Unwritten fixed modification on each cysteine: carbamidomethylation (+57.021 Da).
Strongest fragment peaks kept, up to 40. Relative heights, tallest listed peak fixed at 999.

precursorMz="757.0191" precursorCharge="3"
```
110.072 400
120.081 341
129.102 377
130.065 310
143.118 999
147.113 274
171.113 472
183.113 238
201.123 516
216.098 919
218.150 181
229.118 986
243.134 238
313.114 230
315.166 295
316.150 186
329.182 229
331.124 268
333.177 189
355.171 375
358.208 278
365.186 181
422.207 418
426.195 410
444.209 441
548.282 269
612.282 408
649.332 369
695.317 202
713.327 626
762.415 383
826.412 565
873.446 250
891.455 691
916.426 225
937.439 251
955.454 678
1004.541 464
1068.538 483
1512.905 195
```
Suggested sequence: AVEEGVNHMWTVSAFQQHAQ
ID confidence: uncertain, 50%
Not ruled out: KSAADSKSESVSQDNSADISDK (outside chance, 5%)
Annotation for the first candidate: a2 at 143.118 | b2 at 171.113 | immonium H at 110.072 | y3 at 355.171 | immonium F at 120.081 | y8 at 916.426

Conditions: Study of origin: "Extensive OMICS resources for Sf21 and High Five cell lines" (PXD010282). The study covers Spodoptera frugiperda and Trichoplusia ni. Recorded for this sample: strain: Sf21; material: cells; extract: tryptic peptides, high pH reversed-phase prefractionated; method: MaxQuant Andromeda peak list, HCD FTMS. The enzyme used for digestion was trypsin. The software merged each recognised isotope cluster into one peak at charge 1.